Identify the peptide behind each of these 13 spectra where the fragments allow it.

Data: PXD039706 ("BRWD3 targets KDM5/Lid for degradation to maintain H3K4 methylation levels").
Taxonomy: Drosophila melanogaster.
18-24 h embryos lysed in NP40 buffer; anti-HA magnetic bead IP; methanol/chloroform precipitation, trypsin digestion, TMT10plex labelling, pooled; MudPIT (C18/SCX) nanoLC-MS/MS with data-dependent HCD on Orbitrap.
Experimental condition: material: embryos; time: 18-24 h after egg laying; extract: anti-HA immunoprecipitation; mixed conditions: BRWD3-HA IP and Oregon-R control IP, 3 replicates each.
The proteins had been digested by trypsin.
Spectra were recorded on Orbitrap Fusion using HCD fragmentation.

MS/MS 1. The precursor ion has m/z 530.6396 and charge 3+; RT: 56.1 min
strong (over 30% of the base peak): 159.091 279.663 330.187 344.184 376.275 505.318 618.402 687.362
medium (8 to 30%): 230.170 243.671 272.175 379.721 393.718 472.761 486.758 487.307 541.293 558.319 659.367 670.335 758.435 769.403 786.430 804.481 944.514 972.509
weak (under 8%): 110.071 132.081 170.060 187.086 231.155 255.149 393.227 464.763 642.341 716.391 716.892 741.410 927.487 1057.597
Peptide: no peptide assigned

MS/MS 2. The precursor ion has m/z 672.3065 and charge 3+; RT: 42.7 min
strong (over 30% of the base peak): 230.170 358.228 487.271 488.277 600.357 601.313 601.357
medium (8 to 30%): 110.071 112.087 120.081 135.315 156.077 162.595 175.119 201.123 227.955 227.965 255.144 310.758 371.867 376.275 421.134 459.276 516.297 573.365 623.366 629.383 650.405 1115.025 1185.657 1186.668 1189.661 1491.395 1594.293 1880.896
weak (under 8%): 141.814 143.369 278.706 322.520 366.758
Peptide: no confident match

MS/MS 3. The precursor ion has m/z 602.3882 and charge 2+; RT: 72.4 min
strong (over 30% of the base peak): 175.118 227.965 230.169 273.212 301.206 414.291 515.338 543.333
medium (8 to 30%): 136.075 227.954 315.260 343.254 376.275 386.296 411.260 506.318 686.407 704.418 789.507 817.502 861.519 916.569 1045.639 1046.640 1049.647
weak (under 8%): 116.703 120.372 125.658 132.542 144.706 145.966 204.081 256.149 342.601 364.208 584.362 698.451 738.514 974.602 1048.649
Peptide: (tmt)-IYPTLVIR, 0.95
Peaks accounted for: {"y1 +R": 175.12, "y5++": 301.21, "y6 +P": 698.45, "y7 +Y": 861.52, "b1 +(tmt)-I": 343.25, "b2 +Y": 506.32, "b4 +PT": 704.42, "b5 +L": 817.50, "b6 +V": 916.57, "b4-H2O": 686.41, "a1": 315.26, "a5": 789.51, "int(PTLV)": 411.26, "Imm-Y": 136.08, "whole tag": 230.17}

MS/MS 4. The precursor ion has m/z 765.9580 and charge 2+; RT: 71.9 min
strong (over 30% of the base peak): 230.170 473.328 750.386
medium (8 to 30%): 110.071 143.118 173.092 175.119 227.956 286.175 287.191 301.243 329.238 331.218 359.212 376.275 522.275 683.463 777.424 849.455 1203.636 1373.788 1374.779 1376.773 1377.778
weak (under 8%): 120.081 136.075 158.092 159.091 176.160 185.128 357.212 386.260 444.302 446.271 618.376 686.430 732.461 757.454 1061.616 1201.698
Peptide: (tmt)-TLLENTAITIGR, 0.80
Peaks accounted for: {"y1 +R": 175.12, "y4 +TIG": 446.27, "b1 +(tmt)-T": 331.22, "b2 +L": 444.30, "b4 +LE": 686.43, "y1-NH3": 158.09, "whole tag": 230.17}

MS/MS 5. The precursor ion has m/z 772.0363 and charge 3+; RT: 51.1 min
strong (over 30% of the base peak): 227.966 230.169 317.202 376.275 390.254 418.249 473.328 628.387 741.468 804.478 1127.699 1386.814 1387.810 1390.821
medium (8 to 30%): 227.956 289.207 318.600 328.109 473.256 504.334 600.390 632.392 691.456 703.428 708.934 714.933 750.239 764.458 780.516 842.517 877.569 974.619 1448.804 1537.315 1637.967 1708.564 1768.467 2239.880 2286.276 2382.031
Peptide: none found

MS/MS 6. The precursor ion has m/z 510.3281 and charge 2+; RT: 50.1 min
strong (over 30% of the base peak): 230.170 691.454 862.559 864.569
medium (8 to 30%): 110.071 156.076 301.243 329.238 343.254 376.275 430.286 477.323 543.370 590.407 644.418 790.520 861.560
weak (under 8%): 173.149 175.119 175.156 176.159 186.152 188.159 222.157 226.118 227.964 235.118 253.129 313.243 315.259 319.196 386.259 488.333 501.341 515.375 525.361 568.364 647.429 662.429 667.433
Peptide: not identified

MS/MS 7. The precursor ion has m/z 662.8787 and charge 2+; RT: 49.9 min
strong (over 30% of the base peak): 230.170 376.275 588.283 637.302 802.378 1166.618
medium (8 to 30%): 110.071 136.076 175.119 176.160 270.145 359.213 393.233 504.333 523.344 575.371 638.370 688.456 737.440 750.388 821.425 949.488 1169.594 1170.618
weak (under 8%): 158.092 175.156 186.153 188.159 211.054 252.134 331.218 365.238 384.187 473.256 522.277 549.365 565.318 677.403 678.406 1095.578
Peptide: (tmt)-EYDALQK(tmt), 0.30 or (tmt)-EYADLQK(tmt), 0.15
Peaks accounted for, taking the likeliest candidate: {"y1 +K(tmt)": 376.28, "y2 +Q": 504.33, "y4 +AL": 688.46, "b1 +(tmt)-E": 359.21, "b2 +Y": 522.28, "b3 +D": 637.30, "b5 +AL": 821.43, "b6 +Q": 949.49, "a1": 331.22, "Imm-Y": 136.08, "whole tag": 230.17}

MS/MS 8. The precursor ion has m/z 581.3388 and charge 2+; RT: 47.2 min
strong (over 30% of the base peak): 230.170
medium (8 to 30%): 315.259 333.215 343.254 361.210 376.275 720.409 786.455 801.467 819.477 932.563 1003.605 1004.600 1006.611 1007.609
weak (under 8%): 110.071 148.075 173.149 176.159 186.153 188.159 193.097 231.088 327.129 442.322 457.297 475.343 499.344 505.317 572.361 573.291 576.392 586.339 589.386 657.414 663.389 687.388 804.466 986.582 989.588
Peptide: no peptide assigned

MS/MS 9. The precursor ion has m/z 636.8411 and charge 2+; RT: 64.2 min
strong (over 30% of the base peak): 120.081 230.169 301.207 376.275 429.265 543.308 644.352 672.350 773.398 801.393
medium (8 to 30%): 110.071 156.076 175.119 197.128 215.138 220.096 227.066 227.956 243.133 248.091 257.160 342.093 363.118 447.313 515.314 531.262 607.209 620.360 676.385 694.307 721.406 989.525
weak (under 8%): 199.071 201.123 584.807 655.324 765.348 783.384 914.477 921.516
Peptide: (tmt)-EREELPDR, 0.50
Peaks accounted for: {"y1 +R": 175.12, "y7": 914.48, "b2 +(tmt)-ER": 515.31, "b3 +E": 644.35, "b4 +E": 773.40, "whole tag": 230.17}

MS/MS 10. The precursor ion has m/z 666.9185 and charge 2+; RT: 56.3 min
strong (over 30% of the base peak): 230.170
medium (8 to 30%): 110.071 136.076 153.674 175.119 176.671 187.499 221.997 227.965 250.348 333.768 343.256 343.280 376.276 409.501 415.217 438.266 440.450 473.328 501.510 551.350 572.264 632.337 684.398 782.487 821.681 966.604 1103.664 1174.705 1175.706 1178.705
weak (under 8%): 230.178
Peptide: (tmt)-HAIPIIINGR, 0.70
Peaks accounted for: {"y1 +R": 175.12, "y7": 782.49, "y9 +AI": 966.60, "b2 +(tmt)-HA": 438.27, "b3 +I": 551.35, "Imm-H": 110.07, "whole tag": 230.17}

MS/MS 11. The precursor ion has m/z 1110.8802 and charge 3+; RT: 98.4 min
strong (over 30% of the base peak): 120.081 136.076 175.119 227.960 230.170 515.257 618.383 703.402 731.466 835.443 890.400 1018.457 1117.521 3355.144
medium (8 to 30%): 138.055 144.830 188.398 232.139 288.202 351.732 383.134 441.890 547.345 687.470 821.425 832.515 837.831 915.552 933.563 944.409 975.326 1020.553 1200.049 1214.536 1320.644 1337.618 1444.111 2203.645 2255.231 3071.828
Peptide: (tmt)-FGLALTTLGDVNGDGYGDFAVGAPYDGPEGR, 0.90
Peaks accounted for: {"y1 +R": 175.12, "y2 +G": 232.14, "y5 +GPE": 515.26, "y8 +PYD": 890.40, "y10 +GA": 1018.46, "y11 +V": 1117.52, "b3 +(tmt)-FGL": 547.35, "b4 +A": 618.38, "b5 +L": 731.47, "b6 +T": 832.52, "b7 +T": 933.56, "y9-NH3": 944.41, "b7-H2O": 915.55, "Imm-F": 120.08, "Imm-Y": 136.08, "whole tag": 230.17}

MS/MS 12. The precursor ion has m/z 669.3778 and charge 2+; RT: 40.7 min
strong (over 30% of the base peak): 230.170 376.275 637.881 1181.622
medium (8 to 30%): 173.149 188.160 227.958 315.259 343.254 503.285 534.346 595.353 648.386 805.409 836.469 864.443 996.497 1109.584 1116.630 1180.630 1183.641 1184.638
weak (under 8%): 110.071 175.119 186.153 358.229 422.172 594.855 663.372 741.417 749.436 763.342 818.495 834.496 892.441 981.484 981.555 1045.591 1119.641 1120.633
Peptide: none found

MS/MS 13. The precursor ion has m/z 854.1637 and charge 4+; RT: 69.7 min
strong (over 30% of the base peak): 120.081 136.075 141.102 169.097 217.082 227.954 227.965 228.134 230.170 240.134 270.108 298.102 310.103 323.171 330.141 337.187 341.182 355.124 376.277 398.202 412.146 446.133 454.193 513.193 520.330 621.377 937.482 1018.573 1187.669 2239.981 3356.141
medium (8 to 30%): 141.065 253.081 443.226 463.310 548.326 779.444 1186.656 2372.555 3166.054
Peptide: no confident match